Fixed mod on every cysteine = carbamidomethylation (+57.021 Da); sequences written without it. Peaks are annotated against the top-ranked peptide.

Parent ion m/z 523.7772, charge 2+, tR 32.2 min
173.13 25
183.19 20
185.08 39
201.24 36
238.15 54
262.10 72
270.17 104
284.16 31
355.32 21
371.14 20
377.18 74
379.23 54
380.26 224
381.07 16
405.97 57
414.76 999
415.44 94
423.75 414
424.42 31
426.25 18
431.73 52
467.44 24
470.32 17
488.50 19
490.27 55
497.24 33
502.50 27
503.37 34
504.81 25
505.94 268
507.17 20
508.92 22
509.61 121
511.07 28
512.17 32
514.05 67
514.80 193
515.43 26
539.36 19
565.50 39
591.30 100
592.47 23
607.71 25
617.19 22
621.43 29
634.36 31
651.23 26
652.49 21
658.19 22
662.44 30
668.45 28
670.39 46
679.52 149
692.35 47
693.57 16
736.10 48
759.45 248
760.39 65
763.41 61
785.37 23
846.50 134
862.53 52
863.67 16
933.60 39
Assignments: 262.10 [y2+] | 377.18 [y3+] | 505.94 [y4+] | 634.36 [y5+] | 763.41 [y6+] | 284.16 [b3+] | 670.39 [b6+] | 785.37 [b7+] | 617.19 [y5-NH3+] | 652.49 [b6-H2O+] | 514.80 [precursor-H2O++]
Best hit: GLLEKEDSR
How sure: very likely, 90%
Modifications: none | Elemental formula: C43H75N13O17 | Monoisotopic mass: 1045.5404 Da | Source protein: Keratin, type I cytoskeletal 40 (Krt40, Q6IFX3) | Precursor neutral mass: 1045.540 Da

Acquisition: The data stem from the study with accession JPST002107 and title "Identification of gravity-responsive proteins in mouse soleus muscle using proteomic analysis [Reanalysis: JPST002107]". Sample organism: Mus musculus. Digestion protease: trypsin. Fragmentation: CID; instrument: LTQ Orbitrap Elite. Fragment tolerance: 0.5 m/z.